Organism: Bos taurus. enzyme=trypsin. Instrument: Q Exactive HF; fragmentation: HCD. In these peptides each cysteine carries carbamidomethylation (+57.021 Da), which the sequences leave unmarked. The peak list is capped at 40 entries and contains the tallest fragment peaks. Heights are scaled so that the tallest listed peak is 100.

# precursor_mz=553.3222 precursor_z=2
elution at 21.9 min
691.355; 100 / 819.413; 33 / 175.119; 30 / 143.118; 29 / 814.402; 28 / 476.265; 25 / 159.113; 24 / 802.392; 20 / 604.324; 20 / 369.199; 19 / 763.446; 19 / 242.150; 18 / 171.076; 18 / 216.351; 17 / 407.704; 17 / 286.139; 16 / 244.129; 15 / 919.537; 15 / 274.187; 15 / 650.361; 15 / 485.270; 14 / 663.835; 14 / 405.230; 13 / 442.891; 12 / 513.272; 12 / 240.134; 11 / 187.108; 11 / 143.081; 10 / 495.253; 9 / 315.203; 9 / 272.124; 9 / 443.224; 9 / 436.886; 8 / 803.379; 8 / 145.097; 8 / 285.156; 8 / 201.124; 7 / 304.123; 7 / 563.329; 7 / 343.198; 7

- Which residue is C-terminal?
  Residue: lysine (K).

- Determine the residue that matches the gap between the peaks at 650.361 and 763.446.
  A gap of 113.085 fits leucine or isoleucine (L/I), residue mass 113.084.

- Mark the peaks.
  m/z 159.11: a2
m/z 187.11: b2
m/z 244.13: b3
m/z 315.20: a4
m/z 343.20: b4
m/z 563.33: y4
m/z 650.36: y5
m/z 763.45: y6
m/z 919.54: y8

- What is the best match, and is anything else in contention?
  SVGVISPYRK
Chance of being right: 0.99
Probably mixed in: GDLQSQAMVR (2+), giving y1 175.12, y2 274.19, b3 286.14, y3 405.23, y4 476.27, y5 604.32, y6 691.36, y7 819.41